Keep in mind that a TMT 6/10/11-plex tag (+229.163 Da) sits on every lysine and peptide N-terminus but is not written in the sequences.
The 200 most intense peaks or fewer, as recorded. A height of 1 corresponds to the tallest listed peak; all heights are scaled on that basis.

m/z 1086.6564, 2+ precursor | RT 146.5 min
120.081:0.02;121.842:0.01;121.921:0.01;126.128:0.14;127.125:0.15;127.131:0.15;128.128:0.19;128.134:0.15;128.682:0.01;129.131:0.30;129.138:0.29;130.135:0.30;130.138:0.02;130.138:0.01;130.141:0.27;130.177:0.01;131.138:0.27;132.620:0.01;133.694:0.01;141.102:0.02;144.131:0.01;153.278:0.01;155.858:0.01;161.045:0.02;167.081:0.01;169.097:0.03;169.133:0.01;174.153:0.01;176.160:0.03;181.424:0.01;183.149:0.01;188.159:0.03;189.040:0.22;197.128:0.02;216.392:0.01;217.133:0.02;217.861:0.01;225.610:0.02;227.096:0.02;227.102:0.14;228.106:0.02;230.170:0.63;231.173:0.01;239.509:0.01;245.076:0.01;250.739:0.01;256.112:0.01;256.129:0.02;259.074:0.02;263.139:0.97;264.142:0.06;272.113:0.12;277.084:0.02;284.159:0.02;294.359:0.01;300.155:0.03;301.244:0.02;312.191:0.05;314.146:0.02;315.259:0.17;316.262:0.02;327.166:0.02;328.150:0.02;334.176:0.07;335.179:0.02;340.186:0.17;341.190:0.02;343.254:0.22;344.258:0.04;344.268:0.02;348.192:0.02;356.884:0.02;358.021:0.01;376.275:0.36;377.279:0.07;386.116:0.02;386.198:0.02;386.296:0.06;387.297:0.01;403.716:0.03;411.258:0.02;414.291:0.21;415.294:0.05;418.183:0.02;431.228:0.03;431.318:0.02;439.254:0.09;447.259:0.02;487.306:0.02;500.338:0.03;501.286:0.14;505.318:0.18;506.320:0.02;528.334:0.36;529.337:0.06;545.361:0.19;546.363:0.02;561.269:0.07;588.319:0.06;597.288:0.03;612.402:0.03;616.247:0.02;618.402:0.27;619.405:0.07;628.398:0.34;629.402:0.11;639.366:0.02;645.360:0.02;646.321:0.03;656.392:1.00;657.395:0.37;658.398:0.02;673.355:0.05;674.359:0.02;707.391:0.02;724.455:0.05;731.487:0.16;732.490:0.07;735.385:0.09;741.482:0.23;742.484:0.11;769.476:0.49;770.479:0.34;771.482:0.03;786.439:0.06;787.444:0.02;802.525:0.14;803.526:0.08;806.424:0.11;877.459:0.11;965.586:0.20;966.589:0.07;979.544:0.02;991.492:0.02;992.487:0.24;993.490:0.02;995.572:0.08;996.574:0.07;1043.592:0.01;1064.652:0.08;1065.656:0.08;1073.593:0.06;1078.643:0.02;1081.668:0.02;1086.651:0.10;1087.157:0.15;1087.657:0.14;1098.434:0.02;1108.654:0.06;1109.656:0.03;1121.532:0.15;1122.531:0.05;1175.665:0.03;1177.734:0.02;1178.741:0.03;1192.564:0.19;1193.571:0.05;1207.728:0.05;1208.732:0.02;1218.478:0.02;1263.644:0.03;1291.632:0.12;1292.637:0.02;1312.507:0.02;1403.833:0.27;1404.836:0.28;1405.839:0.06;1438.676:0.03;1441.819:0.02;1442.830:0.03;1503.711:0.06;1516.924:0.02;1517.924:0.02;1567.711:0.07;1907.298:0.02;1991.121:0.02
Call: LANQIPEIVYALLEK (very strong)
Modifications: only the fixed ones; Calculated monoisotopic mass: 2171.2971 Da; Explained intensity: 77%; Bond coverage: 13 of 14; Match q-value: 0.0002; Protein's organism: Drosophila melanogaster; Measured neutral mass: 2171.298 Da
Annotated peaks: 656.39 b4, 263.14 internal VY, 230.17 tag ion, 769.48 b5, 657.40 b4+i, 376.28 y1, 528.33 b3, 770.48 b5+i, 628.40 a4, 130.14 reporter, 129.13 reporter, 129.14 reporter, 1404.84 y10+i, 618.40 y3, 131.14 reporter, 130.14 reporter, 1403.83 y10, 741.48 a5, 343.25 b1, 414.29 b2, 965.59 y6, 128.13 reporter, 505.32 y2, 315.26 a1, 340.19 internal IPE, 731.49 y4, 127.13 reporter, 127.13 reporter, 1087.16 precursor²⁺+i, 128.13 reporter, 126.13 reporter, 227.10 internal PE, 802.53 y5, 1087.66 precursor²⁺+2i, 629.40 a4+i, 742.48 a5+i, 1086.65 precursor²⁺, 439.25 internal PEIV, 803.53 y5+i, 995.57 b7, 1065.66 y7+i, 1064.65 y7, 619.41 y3+i, 966.59 y6+i, 377.28 y1+i, 334.18 internal VYA, 732.49 y4+i, 996.57 b7+i, 1405.84 y10+2i, 1108.65 b8, 529.34 b3+i, 386.30 a2, 264.14 internal VY+i, 415.29 b2+i, 1207.73 b9, 673.36 internal PEIVYA, 344.26 b1+i, 500.34 a3, 1178.74 y8+i, 1442.83 b11+i, 1109.66 b8+i, 771.48 b5+2i, 658.40 b4+2i, 447.26 internal IVYA, 1208.73 b9+i, 674.36 internal PEIVYA+i, 1177.73 y8, 639.37 b4-NH3, 341.19 internal IPE+i, 1516.92 y11, 506.32 y2+i, 316.26 a1+i, 1441.82 b11, 314.15 internal ANQ, 487.31 y2-H2O, 1517.92 y11+i, 130.14 reporter, 348.19 internal YAL, 228.11 internal PE+i, 335.18 internal VYA+i, 387.30 a2+i, 231.17 tag ion+i, 130.14 reporter

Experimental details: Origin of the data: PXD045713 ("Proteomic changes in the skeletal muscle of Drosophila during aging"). The sample was prepared from Drosophila melanogaster. Sample details: run type: fraction series; strain: w1118; material: thorax (skeletal muscle), male; mixed conditions: age 1 week and 8 weeks; fraction: 15. enzyme=trypsin. The instrument was Orbitrap Fusion, and the fragmentation method was HCD.